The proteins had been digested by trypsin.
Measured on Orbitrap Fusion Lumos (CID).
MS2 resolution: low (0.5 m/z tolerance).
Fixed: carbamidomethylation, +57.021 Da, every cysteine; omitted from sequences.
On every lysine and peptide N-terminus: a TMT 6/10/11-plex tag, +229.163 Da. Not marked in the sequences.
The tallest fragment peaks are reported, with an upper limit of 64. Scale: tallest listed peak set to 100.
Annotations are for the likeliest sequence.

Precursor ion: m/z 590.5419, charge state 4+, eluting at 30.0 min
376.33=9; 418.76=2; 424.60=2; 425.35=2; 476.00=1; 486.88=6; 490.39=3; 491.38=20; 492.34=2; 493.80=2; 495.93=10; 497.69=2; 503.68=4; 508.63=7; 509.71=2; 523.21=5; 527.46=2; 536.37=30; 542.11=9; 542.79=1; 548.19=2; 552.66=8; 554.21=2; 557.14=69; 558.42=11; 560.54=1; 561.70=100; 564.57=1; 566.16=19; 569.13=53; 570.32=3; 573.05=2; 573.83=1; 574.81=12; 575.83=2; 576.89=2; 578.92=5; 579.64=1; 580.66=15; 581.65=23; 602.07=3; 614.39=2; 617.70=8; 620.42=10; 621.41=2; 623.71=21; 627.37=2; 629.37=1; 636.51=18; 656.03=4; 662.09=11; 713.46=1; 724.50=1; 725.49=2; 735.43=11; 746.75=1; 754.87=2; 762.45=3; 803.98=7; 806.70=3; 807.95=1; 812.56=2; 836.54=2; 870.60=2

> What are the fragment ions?
y1 (376.33) | y2 (491.38) | y3 (620.42) | y4 (735.43) | y7 2+ (495.93) | b5 2+ (558.42) | b6 2+ (602.07) | b9 2+ (762.45) | b13 3+ (662.09) | b7-H3PO4 2+ (636.51) | p-H3PO4 4+ (566.16) | y2 M+1 (492.34) | y3 M+1 (621.41)

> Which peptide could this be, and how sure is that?
KFDHESS[Phospho]PGTDEDK - strong, 85%; alternatively KFDHES[Phospho]SPGTDEDK - very weak, 15%
Positional isomers that this scan does not fully resolve.